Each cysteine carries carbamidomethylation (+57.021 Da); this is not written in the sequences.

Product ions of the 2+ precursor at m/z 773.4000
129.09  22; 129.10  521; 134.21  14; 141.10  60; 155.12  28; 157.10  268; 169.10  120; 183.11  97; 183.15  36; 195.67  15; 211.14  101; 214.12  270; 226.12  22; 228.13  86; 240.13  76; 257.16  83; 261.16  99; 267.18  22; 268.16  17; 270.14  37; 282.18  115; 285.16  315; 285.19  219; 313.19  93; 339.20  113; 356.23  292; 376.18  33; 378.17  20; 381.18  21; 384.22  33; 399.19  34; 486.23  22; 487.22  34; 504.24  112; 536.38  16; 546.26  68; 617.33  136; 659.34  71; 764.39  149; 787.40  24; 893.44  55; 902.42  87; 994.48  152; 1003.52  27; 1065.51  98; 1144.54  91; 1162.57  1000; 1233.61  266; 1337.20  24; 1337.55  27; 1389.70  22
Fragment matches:
  261.16 y2
  376.18 y3
  504.24 y4
  617.33 y5
  764.39 y6
  893.44 y7
  994.48 y8
  1065.51 y9
  1162.57 y10
  1233.61 y11
  1389.70 y13
  157.10 b2
  214.12 b3
  313.19 b4
  384.22 b5
  486.23 y4-H2O
  487.22 y4-NH3
  129.10 a2
  285.19 a4
  356.23 a5
  141.10 internal AP-CO
  169.10 internal AP
  228.13 internal GVA
  240.13 internal APA
  268.16 internal VAP
  270.14 internal PAT
  339.20 internal VAPA
  378.17 internal TEF
  399.19 internal PATE
  546.26 internal PATEF
  659.34 internal PATEFL
Sequence: GVGVAPATEFLQDNK [very strong]
Modified residues: none
Molecular formula: C68H108N18O23
Theoretical neutral mass: 1544.7835 Da
Explained intensity: 79%
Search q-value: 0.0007
Observed mass: 1544.785 Da

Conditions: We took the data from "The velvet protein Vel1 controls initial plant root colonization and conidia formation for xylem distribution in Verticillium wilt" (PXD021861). Source organism: Verticillium dahliae JR2. Sample conditions: strain: JR2; material: mycelium; medium: potato dextrose medium; time: 72 h growth; extract: GFP-Trap affinity pull-down. Protein cleavage by trypsin. Measurements were performed with Q Exactive HF as the instrument. Charge deconvolution was applied to those fragments whose charge was readable.